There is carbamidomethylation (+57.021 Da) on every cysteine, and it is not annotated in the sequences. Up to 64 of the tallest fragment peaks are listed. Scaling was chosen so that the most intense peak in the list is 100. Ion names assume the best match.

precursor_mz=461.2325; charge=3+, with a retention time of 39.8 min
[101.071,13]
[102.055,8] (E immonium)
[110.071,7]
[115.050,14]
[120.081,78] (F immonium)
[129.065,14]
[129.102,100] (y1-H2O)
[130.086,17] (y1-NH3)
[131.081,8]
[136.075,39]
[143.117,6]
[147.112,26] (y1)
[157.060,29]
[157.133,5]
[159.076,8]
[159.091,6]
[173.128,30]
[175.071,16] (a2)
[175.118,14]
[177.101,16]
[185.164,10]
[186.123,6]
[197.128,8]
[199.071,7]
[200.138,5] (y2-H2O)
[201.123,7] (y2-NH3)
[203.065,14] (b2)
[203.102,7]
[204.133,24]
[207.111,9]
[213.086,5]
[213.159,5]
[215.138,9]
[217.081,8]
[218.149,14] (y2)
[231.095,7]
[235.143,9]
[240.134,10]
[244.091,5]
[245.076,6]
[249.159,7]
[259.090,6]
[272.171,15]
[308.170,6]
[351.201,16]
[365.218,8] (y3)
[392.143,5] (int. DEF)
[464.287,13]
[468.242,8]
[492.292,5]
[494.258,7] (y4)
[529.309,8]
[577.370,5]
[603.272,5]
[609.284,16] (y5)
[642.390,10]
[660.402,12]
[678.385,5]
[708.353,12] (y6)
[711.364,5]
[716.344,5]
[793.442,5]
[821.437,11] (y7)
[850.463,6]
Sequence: SDTEKLVDEFAK
Match probability: 99%
Competing matches: -
Calculated mass: 1380.6773 Da
Mass error: -1.2 ppm
Explained intensity: 42%
Bonds covered: 8 of 11

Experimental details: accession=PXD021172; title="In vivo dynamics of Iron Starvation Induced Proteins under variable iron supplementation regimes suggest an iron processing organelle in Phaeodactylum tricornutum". Sample: Phaeodactylum tricornutum. Recorded for this sample: material: cells. Digest: trypsin. Acquisition instrument: Q Exactive Plus.